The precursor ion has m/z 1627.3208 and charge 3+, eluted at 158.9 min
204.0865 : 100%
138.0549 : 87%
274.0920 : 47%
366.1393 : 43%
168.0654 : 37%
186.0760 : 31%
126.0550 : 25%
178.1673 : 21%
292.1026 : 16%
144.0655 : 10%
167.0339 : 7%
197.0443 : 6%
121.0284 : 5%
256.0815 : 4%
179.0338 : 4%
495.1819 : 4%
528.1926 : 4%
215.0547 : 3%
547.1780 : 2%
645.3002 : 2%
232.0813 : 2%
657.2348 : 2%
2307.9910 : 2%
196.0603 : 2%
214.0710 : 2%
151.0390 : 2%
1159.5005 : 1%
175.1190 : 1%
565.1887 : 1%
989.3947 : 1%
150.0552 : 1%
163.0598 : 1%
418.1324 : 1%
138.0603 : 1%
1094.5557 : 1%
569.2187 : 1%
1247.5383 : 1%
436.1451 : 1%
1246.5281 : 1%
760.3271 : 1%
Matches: unknown
Observed mass: 4878.941 Da

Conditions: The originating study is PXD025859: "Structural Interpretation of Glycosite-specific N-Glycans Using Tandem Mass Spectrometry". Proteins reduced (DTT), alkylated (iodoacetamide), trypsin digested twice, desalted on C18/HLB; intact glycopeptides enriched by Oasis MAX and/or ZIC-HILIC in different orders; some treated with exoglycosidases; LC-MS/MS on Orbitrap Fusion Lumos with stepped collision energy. Sample conditions: organism: Mus musculus; material: brain; treatment: untreated; extract: C18 desalting, MAX then HILIC glycopeptide enrichment. The enzyme used for digestion was trypsin. The instrument was Orbitrap Fusion Lumos, and the fragmentation method was HCD.